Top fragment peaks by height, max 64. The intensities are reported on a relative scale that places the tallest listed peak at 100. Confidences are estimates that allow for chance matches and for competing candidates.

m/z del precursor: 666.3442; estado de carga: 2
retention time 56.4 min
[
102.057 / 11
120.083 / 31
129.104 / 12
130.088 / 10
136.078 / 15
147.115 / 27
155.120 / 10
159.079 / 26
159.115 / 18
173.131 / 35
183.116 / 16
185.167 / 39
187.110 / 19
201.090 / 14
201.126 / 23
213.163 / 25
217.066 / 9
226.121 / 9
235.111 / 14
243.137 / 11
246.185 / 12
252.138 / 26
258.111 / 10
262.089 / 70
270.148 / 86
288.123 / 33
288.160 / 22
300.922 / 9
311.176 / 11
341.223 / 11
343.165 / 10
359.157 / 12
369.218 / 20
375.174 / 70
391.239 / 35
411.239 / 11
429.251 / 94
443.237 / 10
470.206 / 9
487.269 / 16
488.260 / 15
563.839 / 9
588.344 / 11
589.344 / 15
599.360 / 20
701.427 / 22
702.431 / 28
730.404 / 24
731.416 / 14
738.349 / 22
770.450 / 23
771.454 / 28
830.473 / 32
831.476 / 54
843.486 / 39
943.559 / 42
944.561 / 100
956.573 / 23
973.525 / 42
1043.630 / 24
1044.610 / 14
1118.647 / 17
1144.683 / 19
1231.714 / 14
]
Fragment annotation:
mz,ion
147.12,y1
391.24,y3
973.53,y8
487.27,y8(2+)
159.08,b2
288.12,b3
359.16,b4
129.10,y1-H2O
130.09,y1-NH3
102.06,immonium E
120.08,immonium F
Ranking: {"TGEAPDWALPFK": "good"}
Modified residues: none
Molecular formula: C63H90N14O18
Calculated monoisotopic mass: 1330.6558 Da
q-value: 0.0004
From protein: Metallophosphoesterase (RAK27_00075, A0AAW9JTN0)
Residues: 112-123
Species: Carnobacterium maltaromaticum
Neutral mass: 1330.674 Da
Residues whose order the peaks leave open: T1-G2, P5-L9, P10-F11
Likely co-fragmented peptide: M(ox)NLILMGLPGAGK (2+), giving b2 262.09, b3 375.17, y5 429.25, b4 488.26, y7 599.36, y8 730.40, y9 843.49, y10 956.57

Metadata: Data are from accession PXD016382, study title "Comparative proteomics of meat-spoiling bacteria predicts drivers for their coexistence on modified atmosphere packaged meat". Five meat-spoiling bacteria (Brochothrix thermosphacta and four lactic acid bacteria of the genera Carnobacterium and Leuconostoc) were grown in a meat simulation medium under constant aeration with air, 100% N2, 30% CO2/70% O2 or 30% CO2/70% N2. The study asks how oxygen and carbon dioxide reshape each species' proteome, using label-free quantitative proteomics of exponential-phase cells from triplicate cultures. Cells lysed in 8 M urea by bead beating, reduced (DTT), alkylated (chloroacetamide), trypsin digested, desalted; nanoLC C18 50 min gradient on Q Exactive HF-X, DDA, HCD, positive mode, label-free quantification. Conditions of this sample: material: bacterial cells; medium: meat simulation medium; time: exponential growth phase. The protease used was trypsin. Mass spectrometer Q Exactive HF-X, fragmentation HCD.